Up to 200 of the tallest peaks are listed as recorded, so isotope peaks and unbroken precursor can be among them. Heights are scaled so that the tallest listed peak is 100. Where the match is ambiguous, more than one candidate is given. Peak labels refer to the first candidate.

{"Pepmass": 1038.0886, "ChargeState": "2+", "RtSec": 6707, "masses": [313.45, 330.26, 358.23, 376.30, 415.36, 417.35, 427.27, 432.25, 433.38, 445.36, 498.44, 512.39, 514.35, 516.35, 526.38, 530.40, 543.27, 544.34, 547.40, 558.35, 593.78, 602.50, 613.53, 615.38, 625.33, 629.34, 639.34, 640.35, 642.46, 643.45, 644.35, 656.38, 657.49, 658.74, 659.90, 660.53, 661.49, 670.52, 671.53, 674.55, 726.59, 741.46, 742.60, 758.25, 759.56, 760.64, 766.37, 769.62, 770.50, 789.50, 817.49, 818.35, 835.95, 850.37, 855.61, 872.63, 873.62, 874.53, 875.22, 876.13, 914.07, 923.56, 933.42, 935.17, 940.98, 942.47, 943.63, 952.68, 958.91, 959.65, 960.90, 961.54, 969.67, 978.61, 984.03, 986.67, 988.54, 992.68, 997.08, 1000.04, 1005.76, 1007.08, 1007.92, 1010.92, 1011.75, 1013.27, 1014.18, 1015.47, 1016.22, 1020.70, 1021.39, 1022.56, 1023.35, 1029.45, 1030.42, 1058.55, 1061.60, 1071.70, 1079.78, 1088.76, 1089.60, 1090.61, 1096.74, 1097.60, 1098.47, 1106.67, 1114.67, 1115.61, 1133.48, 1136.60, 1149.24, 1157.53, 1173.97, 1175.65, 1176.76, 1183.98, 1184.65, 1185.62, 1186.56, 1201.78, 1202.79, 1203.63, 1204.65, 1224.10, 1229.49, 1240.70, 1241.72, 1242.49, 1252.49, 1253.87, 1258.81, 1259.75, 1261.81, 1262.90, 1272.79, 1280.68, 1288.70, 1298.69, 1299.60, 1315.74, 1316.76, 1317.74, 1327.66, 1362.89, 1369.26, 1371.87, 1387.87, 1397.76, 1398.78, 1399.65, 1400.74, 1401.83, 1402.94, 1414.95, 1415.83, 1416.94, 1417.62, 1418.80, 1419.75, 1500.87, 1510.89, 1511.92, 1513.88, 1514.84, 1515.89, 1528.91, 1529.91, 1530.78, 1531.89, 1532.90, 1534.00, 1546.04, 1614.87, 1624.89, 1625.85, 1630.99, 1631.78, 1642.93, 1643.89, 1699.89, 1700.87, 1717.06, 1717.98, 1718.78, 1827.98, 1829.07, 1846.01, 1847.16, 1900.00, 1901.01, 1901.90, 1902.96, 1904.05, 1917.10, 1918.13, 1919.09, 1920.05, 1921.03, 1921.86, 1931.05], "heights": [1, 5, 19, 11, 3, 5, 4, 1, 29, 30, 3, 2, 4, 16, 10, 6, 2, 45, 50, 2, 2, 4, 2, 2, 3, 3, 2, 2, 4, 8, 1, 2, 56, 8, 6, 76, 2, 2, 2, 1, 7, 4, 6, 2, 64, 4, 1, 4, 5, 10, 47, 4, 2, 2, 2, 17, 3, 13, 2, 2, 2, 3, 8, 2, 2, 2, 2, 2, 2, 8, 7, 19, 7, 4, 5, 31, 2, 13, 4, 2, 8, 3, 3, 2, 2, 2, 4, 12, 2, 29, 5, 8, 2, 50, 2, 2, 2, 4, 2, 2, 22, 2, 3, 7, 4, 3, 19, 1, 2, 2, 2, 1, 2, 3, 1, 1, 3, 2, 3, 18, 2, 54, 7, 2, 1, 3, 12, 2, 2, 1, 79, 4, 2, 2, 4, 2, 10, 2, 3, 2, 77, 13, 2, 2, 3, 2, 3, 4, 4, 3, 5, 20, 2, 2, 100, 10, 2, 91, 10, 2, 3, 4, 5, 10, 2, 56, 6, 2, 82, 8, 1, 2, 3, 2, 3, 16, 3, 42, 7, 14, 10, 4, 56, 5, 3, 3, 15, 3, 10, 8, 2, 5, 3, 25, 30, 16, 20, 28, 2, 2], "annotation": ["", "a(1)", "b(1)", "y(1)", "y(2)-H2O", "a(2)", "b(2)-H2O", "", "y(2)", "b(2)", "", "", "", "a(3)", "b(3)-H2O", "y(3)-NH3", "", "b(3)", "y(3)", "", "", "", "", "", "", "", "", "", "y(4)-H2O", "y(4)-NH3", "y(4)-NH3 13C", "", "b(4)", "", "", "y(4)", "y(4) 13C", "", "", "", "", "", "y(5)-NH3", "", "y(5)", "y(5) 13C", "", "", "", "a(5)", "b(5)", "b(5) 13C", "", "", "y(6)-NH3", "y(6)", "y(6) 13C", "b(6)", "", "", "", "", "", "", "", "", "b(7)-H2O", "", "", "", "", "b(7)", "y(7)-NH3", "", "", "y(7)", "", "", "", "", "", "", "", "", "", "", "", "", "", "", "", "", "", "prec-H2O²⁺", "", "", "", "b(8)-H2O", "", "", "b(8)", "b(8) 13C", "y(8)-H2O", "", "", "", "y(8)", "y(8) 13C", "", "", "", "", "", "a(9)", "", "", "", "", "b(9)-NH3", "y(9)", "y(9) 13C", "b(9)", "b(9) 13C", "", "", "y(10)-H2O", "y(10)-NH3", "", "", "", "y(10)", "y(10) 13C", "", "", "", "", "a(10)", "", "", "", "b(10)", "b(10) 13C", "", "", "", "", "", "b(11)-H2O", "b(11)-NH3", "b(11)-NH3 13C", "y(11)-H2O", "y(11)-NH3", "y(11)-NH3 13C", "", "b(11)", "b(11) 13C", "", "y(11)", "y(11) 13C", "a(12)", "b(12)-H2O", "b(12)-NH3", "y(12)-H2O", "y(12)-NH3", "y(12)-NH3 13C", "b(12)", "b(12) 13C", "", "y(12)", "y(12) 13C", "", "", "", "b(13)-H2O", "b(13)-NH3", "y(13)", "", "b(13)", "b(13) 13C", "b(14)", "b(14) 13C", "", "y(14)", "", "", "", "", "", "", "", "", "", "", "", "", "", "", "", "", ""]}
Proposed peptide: (tmt)-QSVLC(cam)GSQNIVLNGK(tmt)
Confidence: 0.99
Chemical formula: C83[13C]8H157N23[15N]2O27S
Theoretical neutral mass: 2074.1611 Da
Mass error: +0.8 ppm
Share of listed intensity explained: 75%

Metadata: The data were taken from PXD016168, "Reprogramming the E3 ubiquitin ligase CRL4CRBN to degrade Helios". The sample material stems from Homo sapiens. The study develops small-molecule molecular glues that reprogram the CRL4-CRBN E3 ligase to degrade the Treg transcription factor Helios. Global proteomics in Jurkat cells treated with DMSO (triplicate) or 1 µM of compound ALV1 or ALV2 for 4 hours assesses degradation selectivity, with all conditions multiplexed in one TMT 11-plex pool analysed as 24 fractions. Experimental condition: run type: fraction series; strain: Jurkat; material: cells; health: T-cell acute lymphoblastic leukemia cell line; time: 4 hours; tmt channels: vehicle (DMSO) x3, ALV1 1 µM, ALV2 1 µM; fraction: 22. Protease for the digest: trypsin. For these measurements the instrument was Orbitrap Fusion Lumos and fragmentation was done by CID. Expect fragment mass errors of up to 0.5 m/z.